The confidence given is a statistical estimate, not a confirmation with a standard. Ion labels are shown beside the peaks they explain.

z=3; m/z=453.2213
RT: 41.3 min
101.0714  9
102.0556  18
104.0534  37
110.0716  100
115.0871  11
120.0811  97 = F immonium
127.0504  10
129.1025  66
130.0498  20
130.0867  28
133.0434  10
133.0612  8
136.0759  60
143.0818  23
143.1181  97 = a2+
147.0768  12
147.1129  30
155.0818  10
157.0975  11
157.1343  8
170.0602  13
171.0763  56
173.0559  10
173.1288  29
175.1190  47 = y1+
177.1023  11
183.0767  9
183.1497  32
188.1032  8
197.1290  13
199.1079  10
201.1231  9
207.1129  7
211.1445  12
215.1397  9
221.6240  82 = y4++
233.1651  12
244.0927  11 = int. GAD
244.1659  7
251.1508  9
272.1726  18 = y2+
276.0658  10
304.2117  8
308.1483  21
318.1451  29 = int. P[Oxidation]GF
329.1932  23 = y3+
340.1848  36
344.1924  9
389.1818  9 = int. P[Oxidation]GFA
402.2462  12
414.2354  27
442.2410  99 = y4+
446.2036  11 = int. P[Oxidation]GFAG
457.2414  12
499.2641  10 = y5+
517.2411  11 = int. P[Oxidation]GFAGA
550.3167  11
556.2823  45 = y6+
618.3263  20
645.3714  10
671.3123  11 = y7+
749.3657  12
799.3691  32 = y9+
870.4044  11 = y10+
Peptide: GIP[Oxidation]GFAGADGGP[Oxidation]GPR
Confidence: moderate, 65%
Alternatives: none
Observed mass: 1356.642 Da

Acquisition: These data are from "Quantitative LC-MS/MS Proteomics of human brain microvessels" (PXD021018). Sample source (organism): Homo sapiens. The sample: material: brain microvessels; extract: tryptic peptides (FASP). Protein digestion was performed with trypsin. Fragmentation was carried out by HCD, with Q Exactive HF as the instrument.